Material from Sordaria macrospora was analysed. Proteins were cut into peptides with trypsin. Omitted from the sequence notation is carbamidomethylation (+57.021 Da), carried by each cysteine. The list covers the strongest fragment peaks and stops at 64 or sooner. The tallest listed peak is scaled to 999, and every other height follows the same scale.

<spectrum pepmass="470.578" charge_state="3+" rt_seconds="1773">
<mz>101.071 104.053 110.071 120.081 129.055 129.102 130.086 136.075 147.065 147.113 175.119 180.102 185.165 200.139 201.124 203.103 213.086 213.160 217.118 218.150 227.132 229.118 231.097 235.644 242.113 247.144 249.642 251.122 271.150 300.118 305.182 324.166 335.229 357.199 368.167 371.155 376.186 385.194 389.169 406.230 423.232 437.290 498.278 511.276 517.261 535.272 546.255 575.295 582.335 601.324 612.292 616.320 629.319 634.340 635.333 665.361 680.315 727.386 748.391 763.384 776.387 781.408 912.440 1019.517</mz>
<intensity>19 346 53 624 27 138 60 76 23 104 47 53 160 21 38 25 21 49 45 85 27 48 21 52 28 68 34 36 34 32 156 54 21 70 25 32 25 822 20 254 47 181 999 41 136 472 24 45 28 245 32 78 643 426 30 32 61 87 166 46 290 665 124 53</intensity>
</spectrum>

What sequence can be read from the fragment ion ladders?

The precursor has m/z 470.578 and charge 3+, which gives a neutral mass of 1408.712 Da.

In the y series, reading runs from the C-terminus and begins at water plus a proton (19.018):
y1 147.113: +128.095 = K
y2 218.150: +71.037 = A
y3 305.182: +87.032 = S
y4 406.230: +101.048 = T
y5 535.272: +129.042 = E
y6 634.340: +99.068 = V
y7 781.408: +147.068 = F
Remaining mass between the last y ion and MH+: 628.31 = an open gap

b ions read from the N-terminal end; the starting point is a proton (1.007):
b2 271.150: +270.143 = maybe N + R; order not shown
b3 385.194: +114.044 = N
b4 498.278: +113.084 = L/I
b5 629.319: +131.041 = M
b6 776.387: +147.068 = F

The steps fix {270.143}NLMFVETSAK, where a mass stands for residues that they leave open. Leu and Ile weigh the same, so both are written L.

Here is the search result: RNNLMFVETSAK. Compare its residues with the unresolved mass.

RN accounts for the 270.143 gap (calc. 270.144).
Calculated mass 1408.713 Da; observed 1408.712 Da.

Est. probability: 99%
Labelled peaks:
- imm M, 104.053
- imm F, 120.081
- y1-H2O, 129.102
- y1-NH3, 130.086
- y1, 147.113
- y2-H2O, 200.139
- y2-NH3, 201.124
- int. ET-CO, 203.103
- int. ET-H2O, 213.086
- y2, 218.150
- int. VE, 229.118
- int. ET, 231.097
- int. FV, 247.144
- b4^2, 249.642
- b2, 271.150
- y3, 305.182
- a3, 357.199
- b3-NH3, 368.167
- int. FVE, 376.186
- b3, 385.194
- int. ETSA, 389.169
- y4, 406.230
- b4, 498.278
- y5-H2O, 517.261
- y5, 535.272
- a5, 601.324
- b5-NH3, 612.292
- b5, 629.319
- y6, 634.340
- a6, 748.391
- b6, 776.387
- y7, 781.408